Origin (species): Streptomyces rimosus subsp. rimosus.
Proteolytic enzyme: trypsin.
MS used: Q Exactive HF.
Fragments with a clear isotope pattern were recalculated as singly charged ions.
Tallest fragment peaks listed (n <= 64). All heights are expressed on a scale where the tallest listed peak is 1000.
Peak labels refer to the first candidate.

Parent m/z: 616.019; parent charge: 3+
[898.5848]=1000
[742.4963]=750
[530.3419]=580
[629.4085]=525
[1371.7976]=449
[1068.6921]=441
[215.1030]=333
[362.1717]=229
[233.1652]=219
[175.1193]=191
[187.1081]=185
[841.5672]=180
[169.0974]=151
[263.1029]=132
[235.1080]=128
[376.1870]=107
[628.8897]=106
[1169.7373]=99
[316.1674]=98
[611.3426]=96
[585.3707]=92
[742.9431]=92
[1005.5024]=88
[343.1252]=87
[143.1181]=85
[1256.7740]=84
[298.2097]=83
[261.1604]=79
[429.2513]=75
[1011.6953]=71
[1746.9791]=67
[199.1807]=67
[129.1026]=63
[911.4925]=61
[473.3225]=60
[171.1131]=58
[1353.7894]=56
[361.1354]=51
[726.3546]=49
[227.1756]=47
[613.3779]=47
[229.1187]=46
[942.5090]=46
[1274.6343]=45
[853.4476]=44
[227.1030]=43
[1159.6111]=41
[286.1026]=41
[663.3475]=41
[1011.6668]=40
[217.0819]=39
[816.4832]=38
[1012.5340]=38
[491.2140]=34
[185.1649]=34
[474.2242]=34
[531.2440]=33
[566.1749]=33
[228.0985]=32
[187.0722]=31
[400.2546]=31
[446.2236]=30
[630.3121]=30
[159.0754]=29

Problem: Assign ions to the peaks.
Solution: y1 +R 175.1193; y4 +GLK 473.3225; y5 +G 530.3419; y6 +V 629.4085; y7 +L 742.4963; y8 +V 841.5672; y9 +G 898.5848; y10 +L 1011.6668; y11 +G 1068.6921; y12 +T 1169.7373; y12²⁺ 585.3707; y13 +S 1256.7740; y13²⁺ 628.8897; y14 +D 1371.7976; y15²⁺ +L 742.9431; y16²⁺ +F 816.4832; y17 +D 1746.9791; b2 +VD 215.1030; b3 +F 362.1717; y14-H2O 1353.7894; a2 187.1081; int(GL-CO) 143.1181; int(TG) 159.0754; int(GL) 171.1131; int(LD) 229.1187; int(FL-CO) 233.1652; int(DF-CO) 235.1080; int(FL) 261.1604; int(DF) 263.1029; int(DSTG) 361.1354; int(DFL) 376.1870; int(DFLD) 491.2140

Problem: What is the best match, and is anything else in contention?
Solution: VDFLDSTGLGVLVGGLKR
Estimated confidence: confident

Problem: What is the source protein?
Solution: Anti-sigma factor antagonist (rsbV5, A0ABY3Z156), residues 52 to 69.

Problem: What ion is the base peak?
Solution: m/z 898.5848 is due to y9, that is, the last 9 residues (GVLVGGLKR), charge 1+.

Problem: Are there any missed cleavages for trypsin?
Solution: Total missed: 1 (after K17).